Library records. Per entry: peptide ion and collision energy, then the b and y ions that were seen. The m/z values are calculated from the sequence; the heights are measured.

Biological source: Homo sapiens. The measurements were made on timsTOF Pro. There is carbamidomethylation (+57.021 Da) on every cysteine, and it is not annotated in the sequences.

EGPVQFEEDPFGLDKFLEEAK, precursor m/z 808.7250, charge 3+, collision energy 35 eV
383.193; 35 "b4" / 511.251; 53 "b5" / 575.311; 68 "y10^2" / 589.319; 11 "y5" / 658.320; 86 "b6" / 697.372; 96 "y12^2" / 819.406; 92 "y14^2" / 883.928; 15 "y15^2" / 957.462; 49 "y16^2" / 979.509; 37 "y8" /
1021.491; 100 "y17^2" / 1071.026; 70 "y18^2" / 1119.552; 69 "y19^2" / 1148.063; 35 "y20^2" / 1149.615; 17 "y10" / 1393.736; 18 "y12"

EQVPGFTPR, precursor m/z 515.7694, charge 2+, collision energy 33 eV
258.108; 20 "b2" / 373.219; 37 "y3" / 520.288; 57 "y4" / 577.309; 30 "y5" / 674.362; 100 "y6" / 773.430; 33 "y7"

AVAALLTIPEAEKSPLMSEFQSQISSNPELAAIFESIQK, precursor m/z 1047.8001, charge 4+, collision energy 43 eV
313.187; 100 "b4" / 388.255; 45 "y3" / 426.271; 80 "b5" / 539.355; 75 "b6" / 604.330; 41 "y5" / 640.403; 53 "b7" / 697.898; 39 "b14^2" / 751.398; 32 "y6" / 753.487; 36 "b8" / 802.967; 40 "b16^2" /
850.540; 37 "b9" / 864.483; 23 "y7" / 868.487; 79 "b17^2" / 912.003; 43 "b18^2" / 935.520; 61 "y8" / 937.997; 46 "y17^2" / 981.513; 45 "y18^2" / 1006.557; 76 "y9" / 1045.542; 36 "y19^2" / 1114.088; 55 "b21^2" /
1119.076; 47 "y20^2" / 1119.641; 37 "y10" / 1157.604; 39 "b22^2" / 1227.113; 66 "y22^2" / 1248.683; 24 "y11" / 1345.736; 79 "y12"

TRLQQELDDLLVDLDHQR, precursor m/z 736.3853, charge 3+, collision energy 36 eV
334.677; 35 "y5^2" / 378.704; 45 "b6^2" / 392.191; 59 "y6^2" / 435.246; 51 "b7^2" / 440.236; 80 "y3" / 441.725; 52 "y7^2" / 492.759; 29 "b8^2" / 498.267; 36 "y8^2" / 499.299; 23 "b4" / 550.273; 58 "b9^2" /
554.809; 100 "y9^2" / 555.263; 53 "y4" / 606.815; 62 "b10^2" / 612.323; 32 "y10^2" / 627.357; 37 "b5" / 663.357; 32 "b11^2" / 668.347; 62 "y5" / 712.891; 29 "b12^2" / 726.378; 36 "y12^2" / 756.400; 36 "b6" /
783.374; 38 "y6" / 869.484; 25 "b7" / 882.443; 98 "y7" / 884.460; 30 "b15^2" / 918.958; 45 "y15^2" / 952.989; 34 "b16^2" / 984.511; 22 "b8" / 995.527; 64 "y8" / 1017.019; 29 "b17^2" / 1099.538; 24 "b9" /
1108.611; 14 "y9" / 1212.622; 33 "b10" / 1325.706; 17 "b11" / 1424.774; 8 "b12" / 1539.801; 18 "b13"

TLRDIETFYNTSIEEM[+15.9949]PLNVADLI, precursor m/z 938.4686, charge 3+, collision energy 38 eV
371.240; 35 "b3" / 431.250; 72 "y4" / 486.267; 14 "b4" / 488.759; 51 "b8^2" / 530.318; 65 "y5" / 570.290; 40 "b9^2" / 599.351; 53 "b5" / 627.312; 66 "b10^2" / 644.361; 29 "y6" / 677.836; 100 "b11^2" /
721.352; 54 "b12^2" / 728.394; 41 "b6" / 777.894; 48 "b13^2" / 829.441; 58 "b7" / 842.415; 55 "b14^2" / 854.498; 43 "y8" / 906.936; 80 "b15^2" / 976.510; 56 "b8" / 980.454; 52 "b16^2" / 1085.522; 31 "b18^2" /
1130.576; 33 "y10" / 1139.573; 45 "b9" / 1142.544; 34 "b19^2" / 1192.078; 51 "b20^2" / 1227.597; 49 "b21^2" / 1253.616; 27 "b10" / 1259.619; 54 "y11" / 1285.110; 80 "b22^2" / 1356.676; 36 "y23^2" / 1372.703; 32 "y12" /
1441.696; 29 "b12"

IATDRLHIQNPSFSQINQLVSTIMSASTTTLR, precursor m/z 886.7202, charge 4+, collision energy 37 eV
404.227; 71 "b7^2" / 490.298; 57 "y4" / 557.304; 37 "b5" / 581.820; 59 "b10^2" / 591.346; 41 "y5" / 673.862; 67 "b12^2" / 678.378; 100 "y6" / 747.397; 65 "b13^2" / 749.415; 32 "y7" / 807.447; 38 "b7" /
836.447; 6 "y8" / 854.942; 70 "b15^2" / 911.484; 67 "b16^2" / 967.488; 75 "y9" / 968.505; 82 "b17^2" / 1032.535; 56 "b18^2" / 1048.590; 39 "b9" / 1080.572; 20 "y10" / 1089.077; 61 "b19^2" / 1232.651; 37 "b22^2" /
1268.651; 37 "y12" / 1367.720; 30 "y13"

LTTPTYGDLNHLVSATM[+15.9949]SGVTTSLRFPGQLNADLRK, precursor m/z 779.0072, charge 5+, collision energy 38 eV
415.248; 31 "y7^2" / 416.298; 96 "y3" / 514.287; 32 "b5" / 531.325; 77 "y4" / 556.315; 82 "y10^2" / 602.362; 57 "y5" / 629.849; 83 "y11^2" / 707.899; 90 "y12^2" / 716.405; 89 "y6" / 764.441; 66 "y13^2" /
829.489; 33 "y7" / 858.481; 81 "y15^2" / 909.005; 79 "y16^2" / 916.448; 8 "b17^2" / 1076.526; 86 "b10" / 1104.084; 88 "y20^2" / 1111.622; 79 "y10" / 1182.573; 56 "b23^2" / 1190.126; 65 "y22^2" / 1213.585; 52 "b11" /
1233.642; 65 "y23^2" / 1283.176; 75 "y24^2" / 1326.669; 86 "b12" / 1339.718; 100 "y25^2" / 1390.700; 88 "b26^2"

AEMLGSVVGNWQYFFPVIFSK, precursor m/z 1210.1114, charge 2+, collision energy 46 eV
690.419; 69 "y6" / 787.402; 73 "b8" / 837.487; 90 "y7" / 984.555; 62 "y8" / 1144.546; 100 "b11"

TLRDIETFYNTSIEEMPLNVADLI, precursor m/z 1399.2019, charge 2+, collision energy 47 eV
530.318; 56 "y5" / 599.351; 56 "b5" / 644.361; 20 "y6" / 728.394; 30 "b6" / 757.445; 70 "y7" / 829.441; 32 "b7" / 854.498; 100 "y8" / 976.510; 32 "b8" / 985.539; 65 "y9" / 1114.581; 30 "y10" /
1139.573; 27 "b9" / 1243.624; 46 "y11" / 1253.616; 48 "b10" / 1354.664; 31 "b11" / 1356.708; 26 "y12" / 1441.696; 31 "b12" / 1443.740; 32 "y13" / 1683.822; 18 "b14"

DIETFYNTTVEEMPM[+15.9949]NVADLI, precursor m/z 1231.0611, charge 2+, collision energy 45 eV
431.250; 76 "y4" / 459.209; 100 "b4" / 530.318; 48 "y5" / 606.277; 49 "b5" / 644.361; 73 "y6" / 769.340; 94 "b6" / 883.383; 45 "b7" / 888.450; 97 "y8" / 984.431; 72 "b8" / 1019.490; 49 "y9" /
1085.479; 56 "b9" / 1148.533; 42 "y10" / 1184.547; 46 "b10" / 1277.575; 66 "y11" / 1313.590; 29 "b11" / 1442.632; 47 "b12"

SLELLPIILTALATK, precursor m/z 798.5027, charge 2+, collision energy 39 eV
201.123; 40 "b2" / 319.198; 40 "y3" / 330.166; 60 "b3" / 443.250; 58 "b4" / 503.319; 30 "y5" / 556.334; 39 "b5" / 604.366; 57 "y6" / 717.451; 28 "y7" / 766.471; 28 "b7" / 830.535; 44 "y8" /
879.555; 13 "b8" / 943.619; 27 "y9" / 1040.671; 100 "y10" / 1153.755; 23 "y11"